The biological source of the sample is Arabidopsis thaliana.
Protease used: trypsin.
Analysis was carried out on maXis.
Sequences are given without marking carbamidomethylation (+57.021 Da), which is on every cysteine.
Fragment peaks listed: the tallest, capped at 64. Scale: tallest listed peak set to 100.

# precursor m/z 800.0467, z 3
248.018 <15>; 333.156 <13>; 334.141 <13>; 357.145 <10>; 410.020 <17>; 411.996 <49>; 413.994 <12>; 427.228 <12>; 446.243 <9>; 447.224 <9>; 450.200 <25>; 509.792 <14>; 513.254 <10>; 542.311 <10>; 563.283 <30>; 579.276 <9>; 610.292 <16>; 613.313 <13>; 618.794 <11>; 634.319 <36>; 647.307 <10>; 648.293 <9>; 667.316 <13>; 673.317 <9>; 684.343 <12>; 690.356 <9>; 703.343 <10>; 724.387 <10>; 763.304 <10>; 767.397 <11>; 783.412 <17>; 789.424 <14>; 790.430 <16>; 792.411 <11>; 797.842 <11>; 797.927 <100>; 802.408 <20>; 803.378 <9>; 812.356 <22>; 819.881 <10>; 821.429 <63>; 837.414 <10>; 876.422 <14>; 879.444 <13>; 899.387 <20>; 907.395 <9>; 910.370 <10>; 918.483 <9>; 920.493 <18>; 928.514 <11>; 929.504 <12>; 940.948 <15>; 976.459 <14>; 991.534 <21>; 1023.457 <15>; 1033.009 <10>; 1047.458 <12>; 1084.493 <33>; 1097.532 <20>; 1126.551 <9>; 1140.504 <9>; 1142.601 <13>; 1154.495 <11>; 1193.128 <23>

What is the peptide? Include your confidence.
  GFELAEIAGHVVEFSSDQYGSR - very high, 99%

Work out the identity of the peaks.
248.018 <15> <n/a>; 333.156 <13> <n/a>; 334.141 <13> <b3>; 357.145 <10> <n/a>; 410.020 <17> <n/a>; 411.996 <49> <n/a>; 413.994 <12> <n/a>; 427.228 <12> <n/a>; 446.243 <9> <n/a>; 447.224 <9> <b4>; 450.200 <25> <y8^2>; 509.792 <14> <n/a>; 513.254 <10> <b10^2>; 542.311 <10> <n/a>; 563.283 <30> <n/a>; 579.276 <9> <n/a>; 610.292 <16> <y5>; 613.313 <13> <n/a>; 618.794 <11> <n/a>; 634.319 <36> <n/a>; 647.307 <10> <b6>; 648.293 <9> <n/a>; 667.316 <13> <n/a>; 673.317 <9> <n/a>; 684.343 <12> <n/a>; 690.356 <9> <n/a>; 703.343 <10> <n/a>; 724.387 <10> <n/a>; 763.304 <10> <n/a>; 767.397 <11> <n/a>; 783.412 <17> <n/a>; 789.424 <14> <n/a>; 790.430 <16> <n/a>; 792.411 <11> <n/a>; 797.842 <11> <n/a>; 797.927 <100> <n/a>; 802.408 <20> <n/a>; 803.378 <9> <n/a>; 812.356 <22> <y7>; 819.881 <10> <y15^2>; 821.429 <63> <n/a>; 837.414 <10> <b16^2>; 876.422 <14> <y16^2>; 879.444 <13> <n/a>; 899.387 <20> <y8>; 907.395 <9> <n/a>; 910.370 <10> <n/a>; 918.483 <9> <n/a>; 920.493 <18> <n/a>; 928.514 <11> <n/a>; 929.504 <12> <n/a>; 940.948 <15> <y17^2>; 976.459 <14> <y18^2>; 991.534 <21> <n/a>; 1023.457 <15> <n/a>; 1033.009 <10> <y19^2>; 1047.458 <12> <n/a>; 1084.493 <33> <n/a>; 1097.532 <20> <y20^2>; 1126.551 <9> <n/a>; 1140.504 <9> <n/a>; 1142.601 <13> <n/a>; 1154.495 <11> <n/a>; 1193.128 <23> <n/a>

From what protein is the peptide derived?
Pumilio homolog 2 (APUM2, Q9ZW06), residues 629 to 650; it is shared, with other genes numbering 3.

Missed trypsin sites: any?
No missed cleavages.